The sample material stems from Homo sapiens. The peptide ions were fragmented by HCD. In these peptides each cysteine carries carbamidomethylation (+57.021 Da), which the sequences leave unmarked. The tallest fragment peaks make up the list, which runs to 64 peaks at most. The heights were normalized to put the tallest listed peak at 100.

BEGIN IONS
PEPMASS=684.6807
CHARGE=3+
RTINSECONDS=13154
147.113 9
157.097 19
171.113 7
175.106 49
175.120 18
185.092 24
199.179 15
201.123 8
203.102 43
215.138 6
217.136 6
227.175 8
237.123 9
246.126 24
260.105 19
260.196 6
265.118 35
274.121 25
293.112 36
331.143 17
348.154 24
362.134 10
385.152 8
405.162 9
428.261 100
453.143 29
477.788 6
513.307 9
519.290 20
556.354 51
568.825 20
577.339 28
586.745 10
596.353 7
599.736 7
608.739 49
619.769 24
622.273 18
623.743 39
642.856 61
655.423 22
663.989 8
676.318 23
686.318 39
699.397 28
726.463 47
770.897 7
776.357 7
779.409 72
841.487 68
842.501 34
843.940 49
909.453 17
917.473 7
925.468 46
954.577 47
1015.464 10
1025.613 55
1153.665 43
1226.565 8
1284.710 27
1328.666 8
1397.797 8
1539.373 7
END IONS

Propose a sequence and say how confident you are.
TTYECLMQAIDAVKPGVR, probability 99%

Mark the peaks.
{"int. GV": 157.10, "int. AV": 171.11, "a2": 175.11, "y1": 175.12, "b2-H2O": 185.09, "b2": 203.10, "int. TY-CO": 237.12, "int. CL-CO": 246.13, "int. MQ": 260.11, "int. TY": 265.12, "int. CL": 274.12, "int. YE": 293.11, "int. MQA": 331.14, "b3-H2O": 348.15, "int. CLM": 405.16, "y4": 428.26, "int. YEC": 453.14, "y9^2+": 477.79, "y10^2+": 513.31, "y5": 556.35, "y11-NH3^2+": 568.83, "y11^2+": 577.34, "y12^2+": 642.86, "y6": 655.42, "y13^2+": 699.40, "y7": 726.46, "y14-NH3^2+": 770.90, "y14^2+": 779.41, "y8": 841.49, "y15^2+": 843.94, "y16^2+": 925.47, "y9": 954.58, "y10": 1025.61, "y11": 1153.67, "y12": 1284.71, "y13": 1397.80}

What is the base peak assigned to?
m/z: 428.261 | Ion: y4 | Description: the last 4 residues (PGVR), charge 1+

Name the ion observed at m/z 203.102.
The peak at m/z 203.102 comes from b2, that is, the first 2 residues (TT), charge 1+.

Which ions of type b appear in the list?
b2.